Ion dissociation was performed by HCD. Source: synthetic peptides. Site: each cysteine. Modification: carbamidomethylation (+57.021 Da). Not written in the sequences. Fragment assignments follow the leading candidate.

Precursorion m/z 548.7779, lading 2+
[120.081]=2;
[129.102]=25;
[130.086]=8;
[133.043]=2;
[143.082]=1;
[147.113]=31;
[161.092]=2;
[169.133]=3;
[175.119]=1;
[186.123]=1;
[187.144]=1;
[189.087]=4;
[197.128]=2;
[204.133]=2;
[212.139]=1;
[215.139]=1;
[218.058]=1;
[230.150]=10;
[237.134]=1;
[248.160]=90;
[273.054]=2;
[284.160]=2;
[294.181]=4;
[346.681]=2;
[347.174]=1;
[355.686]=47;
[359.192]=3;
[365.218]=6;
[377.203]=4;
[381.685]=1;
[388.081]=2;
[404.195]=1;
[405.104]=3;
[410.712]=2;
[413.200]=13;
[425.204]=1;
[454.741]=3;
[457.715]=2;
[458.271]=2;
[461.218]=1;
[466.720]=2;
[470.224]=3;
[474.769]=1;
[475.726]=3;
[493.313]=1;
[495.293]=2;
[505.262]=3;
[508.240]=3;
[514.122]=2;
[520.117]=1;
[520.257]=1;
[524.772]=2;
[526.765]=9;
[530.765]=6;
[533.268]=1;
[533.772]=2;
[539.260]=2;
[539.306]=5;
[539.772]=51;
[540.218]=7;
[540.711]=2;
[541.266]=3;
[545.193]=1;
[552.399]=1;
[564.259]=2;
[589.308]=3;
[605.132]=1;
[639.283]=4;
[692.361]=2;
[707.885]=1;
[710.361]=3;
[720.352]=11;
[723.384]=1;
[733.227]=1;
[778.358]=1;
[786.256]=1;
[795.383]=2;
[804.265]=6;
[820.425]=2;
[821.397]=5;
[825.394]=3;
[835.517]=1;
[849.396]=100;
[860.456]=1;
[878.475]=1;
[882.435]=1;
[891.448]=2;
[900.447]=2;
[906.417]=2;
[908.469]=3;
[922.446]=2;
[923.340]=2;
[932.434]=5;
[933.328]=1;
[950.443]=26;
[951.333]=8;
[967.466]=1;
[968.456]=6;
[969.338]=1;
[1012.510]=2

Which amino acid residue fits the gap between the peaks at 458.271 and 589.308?
Between the peaks lies a gap of 131.037, matching methionine (M), for which the residue mass is 131.040.

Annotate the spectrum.
849.396 → b7
248.160 → y2
539.772 → parent-H2O++
147.113 → y1
950.443 → b8
129.102 → y1-H2O
720.352 → b6
230.150 → y2-H2O
130.086 → y1-NH3
821.397 → a7
932.434 → b8-H2O
377.203 → y3
639.283 → y5
189.087 → b2
908.469 → y7
359.192 → y3-H2O
454.741 → y7++
508.240 → y4
589.308 → b5
475.726 → b8++
505.262 → y8++
458.271 → b4
161.092 → a2
922.446 → a8
466.720 → b8-H2O++
891.448 → y7-NH3
795.383 → y6
197.128 → int(TL-H2O)
692.361 → a6
284.160 → b3-H2O
215.139 → int(TL)
187.144 → int(TL-CO)
425.204 → b7++
778.358 → y6-NH3

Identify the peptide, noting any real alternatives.
#1 STLRMMETK, probability 99%

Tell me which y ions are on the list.
y1, y2, y3, y4, y5, y6, y7 and y8.

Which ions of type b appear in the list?
b2, b4, b5, b6, b7 and b8.

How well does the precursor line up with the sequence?
Against the calculated m/z of 548.7781, the error is -0.4 ppm.

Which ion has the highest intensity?
m/z 849.396 corresponds to b7, i.e. the first 7 residues (STLRMME), charge 1+.